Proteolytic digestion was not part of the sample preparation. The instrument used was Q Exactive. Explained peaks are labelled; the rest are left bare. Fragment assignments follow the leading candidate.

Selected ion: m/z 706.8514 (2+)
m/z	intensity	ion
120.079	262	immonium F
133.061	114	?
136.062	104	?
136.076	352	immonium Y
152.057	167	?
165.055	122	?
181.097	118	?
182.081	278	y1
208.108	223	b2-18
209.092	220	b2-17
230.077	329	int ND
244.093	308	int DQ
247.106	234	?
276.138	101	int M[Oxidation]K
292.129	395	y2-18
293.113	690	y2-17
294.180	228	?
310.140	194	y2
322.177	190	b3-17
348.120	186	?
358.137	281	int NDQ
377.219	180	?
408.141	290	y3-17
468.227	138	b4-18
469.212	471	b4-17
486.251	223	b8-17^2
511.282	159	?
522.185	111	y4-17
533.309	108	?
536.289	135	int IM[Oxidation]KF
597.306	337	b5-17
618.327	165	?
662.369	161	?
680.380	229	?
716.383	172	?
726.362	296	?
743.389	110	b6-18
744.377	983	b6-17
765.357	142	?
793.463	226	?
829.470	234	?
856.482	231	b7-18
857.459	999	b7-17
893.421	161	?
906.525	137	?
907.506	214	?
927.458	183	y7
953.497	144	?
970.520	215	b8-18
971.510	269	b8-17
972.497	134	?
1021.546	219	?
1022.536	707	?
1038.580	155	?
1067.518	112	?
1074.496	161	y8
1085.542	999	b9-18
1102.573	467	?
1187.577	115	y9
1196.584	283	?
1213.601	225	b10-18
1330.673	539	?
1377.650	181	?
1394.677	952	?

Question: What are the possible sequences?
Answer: {"QPIM[Oxidation]KFINDQY": 0.99}

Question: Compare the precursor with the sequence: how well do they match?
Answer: With a calculated m/z of 706.8476, the error comes to +5.4 ppm.